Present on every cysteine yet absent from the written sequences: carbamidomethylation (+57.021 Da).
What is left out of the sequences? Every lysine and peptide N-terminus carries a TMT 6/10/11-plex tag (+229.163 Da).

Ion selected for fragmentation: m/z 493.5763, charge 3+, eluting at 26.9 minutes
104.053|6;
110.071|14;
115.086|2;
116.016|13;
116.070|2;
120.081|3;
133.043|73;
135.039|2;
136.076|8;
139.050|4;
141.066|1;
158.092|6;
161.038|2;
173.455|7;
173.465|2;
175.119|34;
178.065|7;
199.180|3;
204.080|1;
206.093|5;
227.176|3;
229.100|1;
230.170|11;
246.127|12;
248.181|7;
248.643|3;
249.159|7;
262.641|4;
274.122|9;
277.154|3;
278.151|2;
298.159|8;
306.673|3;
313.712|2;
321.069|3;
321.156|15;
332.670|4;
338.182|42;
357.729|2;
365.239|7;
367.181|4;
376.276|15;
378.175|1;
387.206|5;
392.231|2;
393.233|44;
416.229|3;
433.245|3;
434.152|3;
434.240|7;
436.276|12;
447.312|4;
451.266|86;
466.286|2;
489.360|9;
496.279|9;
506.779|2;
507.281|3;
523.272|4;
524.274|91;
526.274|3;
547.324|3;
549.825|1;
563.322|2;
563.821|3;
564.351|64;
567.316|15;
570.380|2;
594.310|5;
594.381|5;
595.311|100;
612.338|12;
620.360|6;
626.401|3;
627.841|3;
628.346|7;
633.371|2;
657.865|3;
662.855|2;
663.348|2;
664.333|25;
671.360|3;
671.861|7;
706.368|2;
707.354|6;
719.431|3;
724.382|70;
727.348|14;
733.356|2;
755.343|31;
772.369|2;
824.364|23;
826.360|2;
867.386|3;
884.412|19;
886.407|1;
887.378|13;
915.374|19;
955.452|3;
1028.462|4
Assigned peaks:
595.31 b3
524.27 b2
451.27 y3
133.04 imm. C(cam)
724.38 y5
564.35 y4
393.23 b1
338.18 y2
175.12 y1
755.34 b4
884.41 y6
915.37 b5
321.16 y2-NH3
567.32 a3
727.35 a4
887.38 a5
246.13 internal CL-CO
230.17 whole tag
496.28 a2
274.12 internal CL
136.08 imm. Y
434.24 y3-NH3
249.16 internal LY-CO
365.24 a1
104.05 imm. M
158.09 y1-NH3
707.35 y5-NH3
387.21 internal CLL
1028.46 b6
199.18 internal LL-CO
955.45 y7
277.15 internal LY
434.15 internal CCL
547.32 y4-NH3
227.18 internal LL
867.39 y6-NH3
321.07 internal CC
Match: YMACCLLYR (prob. 99%)
Calculated mass: 1477.7083 Da
Explained intensity: 74%
Backbone bonds with an ion: 8 of 8
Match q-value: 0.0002
Precursor neutral mass: 1477.707 Da
Residues the ladder does not order: none

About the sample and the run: Organism of origin: Homo sapiens. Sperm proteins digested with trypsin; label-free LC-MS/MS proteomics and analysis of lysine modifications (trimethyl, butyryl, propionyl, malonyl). Sample details: material: sperm from semen; clinical group: normal. Peptides were generated by digestion with trypsin. The instrument was Orbitrap Fusion, and the fragmentation method was HCD.